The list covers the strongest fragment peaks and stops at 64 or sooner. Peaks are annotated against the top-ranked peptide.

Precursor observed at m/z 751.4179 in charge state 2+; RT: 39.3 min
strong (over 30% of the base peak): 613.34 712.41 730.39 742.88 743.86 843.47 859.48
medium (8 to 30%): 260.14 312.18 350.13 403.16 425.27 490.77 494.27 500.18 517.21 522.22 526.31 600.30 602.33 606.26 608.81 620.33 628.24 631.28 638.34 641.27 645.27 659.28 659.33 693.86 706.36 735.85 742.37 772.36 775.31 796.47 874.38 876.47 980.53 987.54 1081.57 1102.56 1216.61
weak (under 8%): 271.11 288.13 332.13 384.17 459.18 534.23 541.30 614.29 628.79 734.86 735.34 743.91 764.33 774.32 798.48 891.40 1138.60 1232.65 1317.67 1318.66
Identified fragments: b11-NH3 2+ = 620.33, y6 = 706.36, b7 = 796.47, y8 = 876.47, y11 = 1232.65
Likeliest peptide: LRENIGLFQNAAR, high
PTMs: none | Formula: C65H108N22O19 | Error: +3.4 ppm | Matched intensity: 7% | Cleavages seen: 3 of 12 | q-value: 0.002 | Measured neutral mass: 1500.821 Da

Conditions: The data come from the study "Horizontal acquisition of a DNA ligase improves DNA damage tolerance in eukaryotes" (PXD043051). Species of origin: Adineta vaga. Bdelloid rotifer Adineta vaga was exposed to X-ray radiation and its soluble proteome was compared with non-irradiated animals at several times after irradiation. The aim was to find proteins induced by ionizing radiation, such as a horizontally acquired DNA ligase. Protease: trypsin. Mass spectrometer: timsTOF Pro.